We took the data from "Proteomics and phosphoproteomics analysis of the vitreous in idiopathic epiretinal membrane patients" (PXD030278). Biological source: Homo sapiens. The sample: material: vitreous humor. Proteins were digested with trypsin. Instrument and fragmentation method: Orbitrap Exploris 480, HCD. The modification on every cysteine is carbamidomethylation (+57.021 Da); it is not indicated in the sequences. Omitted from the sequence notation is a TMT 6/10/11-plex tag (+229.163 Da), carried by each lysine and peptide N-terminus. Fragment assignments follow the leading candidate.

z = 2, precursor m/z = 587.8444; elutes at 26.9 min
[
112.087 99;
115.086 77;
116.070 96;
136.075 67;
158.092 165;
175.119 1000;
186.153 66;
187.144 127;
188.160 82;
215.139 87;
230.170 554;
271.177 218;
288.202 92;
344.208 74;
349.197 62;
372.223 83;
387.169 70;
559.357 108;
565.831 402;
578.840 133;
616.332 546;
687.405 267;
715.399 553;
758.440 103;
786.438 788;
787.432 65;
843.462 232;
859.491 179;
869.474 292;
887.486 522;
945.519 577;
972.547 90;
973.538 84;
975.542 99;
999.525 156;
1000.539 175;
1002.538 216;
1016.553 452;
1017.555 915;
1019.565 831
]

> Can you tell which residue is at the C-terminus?
Residue: arginine (R).

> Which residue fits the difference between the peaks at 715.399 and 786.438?
Peak-to-peak difference 71.039; matches alanine (A), residue mass 71.037.

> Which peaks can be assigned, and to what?
175.119 y1 +R, 288.202 y2 +L, 559.357 y5 +VAT, 616.332 b4, 715.399 b5 +V, 786.438 b6 +A, 887.486 b7 +T, 158.092 y1-NH3, 271.177 y2-NH3, 372.223 y3-NH3, 869.474 b7-H2O, 687.405 a5, 758.440 a6, 859.491 a7, 578.840 precursor-H2O 2+, 187.144 internal TL-CO, 215.139 internal TL, 112.087 immonium R-NH3, 230.170 whole tag

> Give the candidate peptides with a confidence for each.
MPGTVATLR - 0.90 or PMGTVATLR - 0.05
Two adjacent residues could be the other way round.

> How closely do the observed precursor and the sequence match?
A theoretical m/z of 587.8444 puts the error at 0.0 ppm.

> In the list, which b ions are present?
b4, b5, b6 and b7.

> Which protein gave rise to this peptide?
Transmembrane protein 198 (TMEM198, Q66K66), residues 1 to 9.